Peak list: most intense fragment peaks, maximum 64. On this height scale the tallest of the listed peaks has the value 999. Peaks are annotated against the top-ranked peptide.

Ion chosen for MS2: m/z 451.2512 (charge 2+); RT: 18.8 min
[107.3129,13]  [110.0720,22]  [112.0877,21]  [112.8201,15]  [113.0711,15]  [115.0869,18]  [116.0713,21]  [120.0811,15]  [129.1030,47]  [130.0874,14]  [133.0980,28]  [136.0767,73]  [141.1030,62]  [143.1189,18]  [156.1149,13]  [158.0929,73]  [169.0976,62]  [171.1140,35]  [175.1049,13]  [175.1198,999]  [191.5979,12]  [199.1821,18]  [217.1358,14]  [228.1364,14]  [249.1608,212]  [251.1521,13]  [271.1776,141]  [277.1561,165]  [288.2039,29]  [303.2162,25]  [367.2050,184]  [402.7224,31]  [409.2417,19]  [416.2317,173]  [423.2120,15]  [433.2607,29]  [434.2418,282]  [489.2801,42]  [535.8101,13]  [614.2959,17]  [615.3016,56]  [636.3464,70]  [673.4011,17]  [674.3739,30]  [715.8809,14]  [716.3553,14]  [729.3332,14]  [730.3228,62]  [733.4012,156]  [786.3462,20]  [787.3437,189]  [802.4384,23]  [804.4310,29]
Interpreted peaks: 112.0877: imm. R-NH3, 120.0811: imm. F, 141.1030: a2+, 158.0929: y1-NH3+, 169.0976: b2+, 175.1198: y1+, 303.2162: y2+, 367.2050: y6++, 402.7224: y7++, 489.2801: y4+, 636.3464: y5+, 733.4012: y6+, 804.4310: y7+
Possible peptides:
1) PAPFGEKR (99%)
Mods: none
Matched intensity: 48%
Bond coverage: 6 of 7
From protein: CRISPR-associated protein, Cmr3 (DEACI_0432, A0A8S0Y4A1)
Location: 243-250

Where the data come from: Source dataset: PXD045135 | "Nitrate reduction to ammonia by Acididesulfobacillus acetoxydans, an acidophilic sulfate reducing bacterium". Taxon: Acididesulfobacillus acetoxydans. Recorded for this sample: strain: DSM 29876; material: cells; medium: anoxic basal medium with glycerol and yeast extract; time: mid-exponential phase; treatment: sulfate as electron acceptor (20 mM sulfate). Digested with trypsin. The fragmentation method was HCD, and the measurements were made on Orbitrap Exploris 480.